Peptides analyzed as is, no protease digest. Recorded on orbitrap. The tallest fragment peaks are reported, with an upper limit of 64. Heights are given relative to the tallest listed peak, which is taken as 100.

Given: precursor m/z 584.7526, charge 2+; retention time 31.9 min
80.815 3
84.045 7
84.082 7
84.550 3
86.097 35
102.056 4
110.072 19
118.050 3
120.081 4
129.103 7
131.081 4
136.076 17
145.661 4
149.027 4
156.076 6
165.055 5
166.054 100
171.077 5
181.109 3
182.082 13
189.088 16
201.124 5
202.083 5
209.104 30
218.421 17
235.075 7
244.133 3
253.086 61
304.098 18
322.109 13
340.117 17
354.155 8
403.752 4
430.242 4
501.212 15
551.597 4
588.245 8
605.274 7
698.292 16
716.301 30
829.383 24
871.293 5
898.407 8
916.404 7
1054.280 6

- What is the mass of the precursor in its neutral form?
  That works out to 1167.491 Da: (m/z − 1.00728) × 2.

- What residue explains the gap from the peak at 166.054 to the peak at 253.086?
  Gap of 87.032 observed, consistent with residue mass 87.032 for serine (S).

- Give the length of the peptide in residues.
  It has 10 residues.

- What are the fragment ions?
  166.054 y1 +M(+15.99), 253.086 y2 +S, 340.117 y3 +S, 209.104 b2 +HA, 501.212 b4 +YE, 588.245 b5 +S, 716.301 b6 +Q, 829.383 b7 +I, 189.088 y2-CH4SO, 235.075 y2-H2O, 322.109 y3-H2O, 354.155 b3-H2O, 698.292 b6-H2O, 898.407 b8-H2O, 181.109 a2, 201.124 internal-IS, 84.045 imm. E-H2O, 86.097 imm. L/I, 102.056 imm. E, 110.072 imm. H, 136.076 imm. Y

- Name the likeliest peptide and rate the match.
  HAYESQISSM(+15.99), 99%